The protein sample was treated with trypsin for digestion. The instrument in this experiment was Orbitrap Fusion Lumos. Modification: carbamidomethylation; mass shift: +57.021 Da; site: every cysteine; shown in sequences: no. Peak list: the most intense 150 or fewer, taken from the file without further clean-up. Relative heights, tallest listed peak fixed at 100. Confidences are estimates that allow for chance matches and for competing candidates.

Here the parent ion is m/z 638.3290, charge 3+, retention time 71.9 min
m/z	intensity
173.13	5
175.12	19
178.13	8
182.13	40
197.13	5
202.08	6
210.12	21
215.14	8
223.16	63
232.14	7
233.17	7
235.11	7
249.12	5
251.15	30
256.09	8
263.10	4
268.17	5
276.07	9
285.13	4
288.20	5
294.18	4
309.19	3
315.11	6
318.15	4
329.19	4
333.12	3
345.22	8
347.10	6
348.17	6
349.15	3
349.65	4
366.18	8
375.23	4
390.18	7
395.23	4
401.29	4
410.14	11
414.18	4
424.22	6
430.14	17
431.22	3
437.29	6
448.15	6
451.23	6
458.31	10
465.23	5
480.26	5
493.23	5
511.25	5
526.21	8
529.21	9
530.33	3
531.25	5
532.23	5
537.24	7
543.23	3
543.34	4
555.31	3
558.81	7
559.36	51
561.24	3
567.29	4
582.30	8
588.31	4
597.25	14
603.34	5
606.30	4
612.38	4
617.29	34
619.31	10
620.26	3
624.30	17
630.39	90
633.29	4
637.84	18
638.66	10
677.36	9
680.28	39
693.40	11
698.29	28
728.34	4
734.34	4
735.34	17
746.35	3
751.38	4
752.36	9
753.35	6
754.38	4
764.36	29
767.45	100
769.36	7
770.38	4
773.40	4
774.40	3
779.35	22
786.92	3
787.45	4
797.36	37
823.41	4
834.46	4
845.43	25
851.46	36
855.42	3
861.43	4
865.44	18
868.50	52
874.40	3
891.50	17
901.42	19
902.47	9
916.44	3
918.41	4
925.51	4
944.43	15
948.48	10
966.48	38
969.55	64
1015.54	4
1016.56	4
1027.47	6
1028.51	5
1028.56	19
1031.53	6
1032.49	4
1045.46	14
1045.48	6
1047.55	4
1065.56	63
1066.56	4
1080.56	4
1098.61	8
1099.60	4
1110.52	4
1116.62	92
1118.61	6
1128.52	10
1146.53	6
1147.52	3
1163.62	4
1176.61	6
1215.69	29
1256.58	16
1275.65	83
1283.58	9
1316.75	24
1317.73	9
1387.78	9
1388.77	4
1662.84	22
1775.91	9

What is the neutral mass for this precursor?
Neutral mass = 3 × (m/z − 1.00728) = 1911.965 Da.

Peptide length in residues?
It contains 17 residues.

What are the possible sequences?
HIDCATVFTTHATLLGR
How sure: confident, 99%

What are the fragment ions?
y1 (175.12) | internal TL-18 (197.13) | internal TL (215.14) | a2 (223.16) | y2 (232.14) | internal FT (249.12) | b2 (251.15) | internal DC (276.07) | y3 (345.22) | internal DCA (347.10) | b3-18 (348.17) | b6^2 (349.65) | b3 (366.18) | y7-18^2 (375.23) | b7-18^2 (390.18) | internal DCAT (448.15) | y4 (458.31) | b4 (526.21) | y10^2 (558.81) | y5 (559.36) | b5 (597.25) | y6-18 (612.38) | y6 (630.39) | b11-18^2 (633.29) | b6-18 (680.28) | b6 (698.29) | b13^2 (728.34) | y7 (767.45) | b7-18 (779.35) | b7 (797.36) | y15-17^2 (823.41) | y8 (868.50) | b8 (944.43) | y9 (969.55) | b9-18 (1027.47) | b9 (1045.48) | y10-18 (1098.61) | y10-17 (1099.60) | y10 (1116.62) | b10-18 (1128.52) | b10 (1146.53) | y11 (1215.69) | b11 (1283.58) | y12 (1316.75) | y13 (1387.78) | y15 (1662.84) | y16 (1775.91)

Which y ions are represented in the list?
y1, y2, y3, y4, y5, y6, y7, y8, y9, y10, y11, y12, y13, y15 and y16.

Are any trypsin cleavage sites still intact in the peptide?
No missed cleavages.

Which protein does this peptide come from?
Glycogen [starch] synthase (g.42441, A0A1B6GZ27, Cuerna arida), residues 207 to 223.